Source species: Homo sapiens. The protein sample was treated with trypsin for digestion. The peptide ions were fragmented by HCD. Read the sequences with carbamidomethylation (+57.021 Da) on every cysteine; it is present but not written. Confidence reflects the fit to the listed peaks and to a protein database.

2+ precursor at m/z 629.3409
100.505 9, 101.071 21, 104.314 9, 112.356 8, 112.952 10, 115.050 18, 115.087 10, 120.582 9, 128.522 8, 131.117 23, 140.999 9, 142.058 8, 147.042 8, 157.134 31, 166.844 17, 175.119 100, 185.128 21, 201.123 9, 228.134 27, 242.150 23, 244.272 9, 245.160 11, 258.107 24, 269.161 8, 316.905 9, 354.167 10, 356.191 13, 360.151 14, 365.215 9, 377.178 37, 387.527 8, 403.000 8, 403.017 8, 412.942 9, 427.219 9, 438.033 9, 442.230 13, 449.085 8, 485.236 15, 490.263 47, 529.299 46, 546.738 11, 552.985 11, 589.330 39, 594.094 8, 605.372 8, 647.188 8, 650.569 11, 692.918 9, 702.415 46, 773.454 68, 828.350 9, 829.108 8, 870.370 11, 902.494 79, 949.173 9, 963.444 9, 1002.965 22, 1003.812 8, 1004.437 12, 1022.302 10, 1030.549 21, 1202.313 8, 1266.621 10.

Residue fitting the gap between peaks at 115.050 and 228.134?
Subtraction gives 113.084, which matches the residue mass of leucine or isoleucine (L/I) (113.084).

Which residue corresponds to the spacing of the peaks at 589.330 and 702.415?
The spacing of 113.085 matches leucine or isoleucine (L/I), whose residue mass is 113.084.

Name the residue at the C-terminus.
Arginine, R.

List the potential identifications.
[Carbamyl]-ALQEALVLSDR
ID confidence: 99%

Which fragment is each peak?
175.119 y1
377.178 y3
490.263 y4
589.330 y5
702.415 y6
773.454 y7
902.494 y8
1030.549 y9
115.050 b1
228.134 b2
356.191 b3
485.236 b4
360.151 y3-NH3
157.134 internal AL-CO
185.128 internal AL
201.123 internal LS
242.150 internal LQ
258.107 internal QE
442.230 internal LQEA
101.071 imm. Q

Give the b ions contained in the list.
b1, b2, b3 and b4.

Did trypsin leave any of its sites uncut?
None present.